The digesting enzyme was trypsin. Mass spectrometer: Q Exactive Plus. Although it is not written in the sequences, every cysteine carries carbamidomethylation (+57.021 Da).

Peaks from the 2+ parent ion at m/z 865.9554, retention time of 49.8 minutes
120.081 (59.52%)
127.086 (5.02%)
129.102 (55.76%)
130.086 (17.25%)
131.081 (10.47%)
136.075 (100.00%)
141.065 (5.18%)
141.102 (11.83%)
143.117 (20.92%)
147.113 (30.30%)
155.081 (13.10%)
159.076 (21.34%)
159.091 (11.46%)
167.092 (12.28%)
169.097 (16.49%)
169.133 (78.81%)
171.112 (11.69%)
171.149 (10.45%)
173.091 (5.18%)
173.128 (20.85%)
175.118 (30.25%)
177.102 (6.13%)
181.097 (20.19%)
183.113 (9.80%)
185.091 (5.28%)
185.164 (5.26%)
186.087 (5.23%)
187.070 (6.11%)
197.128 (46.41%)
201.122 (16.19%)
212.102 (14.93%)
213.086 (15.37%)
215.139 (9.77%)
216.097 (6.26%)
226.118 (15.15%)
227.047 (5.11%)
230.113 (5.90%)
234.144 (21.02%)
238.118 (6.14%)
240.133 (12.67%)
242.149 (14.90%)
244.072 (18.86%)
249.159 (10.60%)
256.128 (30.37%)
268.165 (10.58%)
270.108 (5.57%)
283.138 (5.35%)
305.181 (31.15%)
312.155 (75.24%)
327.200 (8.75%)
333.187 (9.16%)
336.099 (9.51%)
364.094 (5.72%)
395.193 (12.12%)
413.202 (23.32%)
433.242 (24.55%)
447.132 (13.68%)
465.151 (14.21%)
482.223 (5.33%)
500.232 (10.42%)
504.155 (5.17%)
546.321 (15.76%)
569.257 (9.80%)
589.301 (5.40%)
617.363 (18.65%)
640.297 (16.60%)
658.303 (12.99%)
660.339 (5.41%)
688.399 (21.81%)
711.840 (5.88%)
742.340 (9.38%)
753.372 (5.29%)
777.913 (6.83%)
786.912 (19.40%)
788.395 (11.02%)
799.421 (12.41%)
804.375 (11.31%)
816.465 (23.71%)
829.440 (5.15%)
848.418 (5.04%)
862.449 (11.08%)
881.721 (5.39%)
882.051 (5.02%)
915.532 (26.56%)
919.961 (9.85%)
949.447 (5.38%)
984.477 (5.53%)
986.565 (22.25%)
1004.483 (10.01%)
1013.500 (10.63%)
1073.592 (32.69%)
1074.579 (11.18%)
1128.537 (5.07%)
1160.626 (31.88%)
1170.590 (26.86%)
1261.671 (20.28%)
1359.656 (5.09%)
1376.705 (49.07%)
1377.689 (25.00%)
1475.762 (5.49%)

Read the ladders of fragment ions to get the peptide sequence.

Converting the precursor at m/z 865.9554 (2+) to neutral mass gives 1729.896 Da.

The y series goes from the C-terminus, and its starting value is water plus a proton (19.018):
y1 147.113: +128.095 = K
y2 234.144: +87.031 = S
y3 305.181: +71.037 = A
y4 433.242: +128.061 = Q
y5 546.321: +113.079 = L/I
y6 617.363: +71.042 = A
y7 688.399: +71.036 = A
y8 816.465: +128.066 = Q
y9 915.532: +99.067 = V
y10 986.565: +71.033 = A
y11 1073.592: +87.027 = S
y12 1160.626: +87.034 = S
y13 1261.671: +101.045 = T
y14 1376.705: +115.034 = D
y15 1475.762: +99.057 = V
The whole peptide (MH+) lies 255.14 above the last y ion, matching a gap (residues unknown)

Here is the b series, read from the N-terminus and starting from a proton (1.007):
b2 159.076: +158.069 = a gap that may be A + S, or G + T (this step gives no order)
b3 256.128: +97.052 = P
b(n) 658.303: +402.175 = a gap (residues unknown)

Reading, N- to C-terminus: <gap 158.069>PVDTSSAVQAALQASK (unresolved stretches are given as masses). L stands for leucine or isoleucine, which have the same mass.

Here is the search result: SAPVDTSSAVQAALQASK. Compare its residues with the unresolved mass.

158.069 = SA (calculated 158.069)
The peptide's calculated mass is 1729.885 Da.

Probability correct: 0.90
Ions assigned: {"y_1": 147.113, "y_2": 234.144, "y_3": 305.181, "y_4": 433.242, "y_5": 546.321, "y_6": 617.363, "y_7": 688.399, "y_8": 816.465, "y_9": 915.532, "y_10": 986.565, "y_11": 1073.592, "y_12": 1160.626, "y_13": 1261.671, "y_14": 1376.705, "y_15": 1475.762, "y_16^2+": 786.912, "b_2": 159.076, "b_3": 256.128, "b_7": 658.303, "y_1-H2O": 129.102, "y_1-NH3": 130.086, "y_8-NH3": 799.421, "y_14-NH3": 1359.656, "y_16-H2O^2+": 777.913, "b_2-H2O": 141.065, "b_3-H2O": 238.118, "b_7-H2O": 640.297, "a_2": 131.081, "int(APV)": 268.165, "int(PVD)": 312.155, "int(PVDT)": 413.202, "int(PVDTS)": 500.232}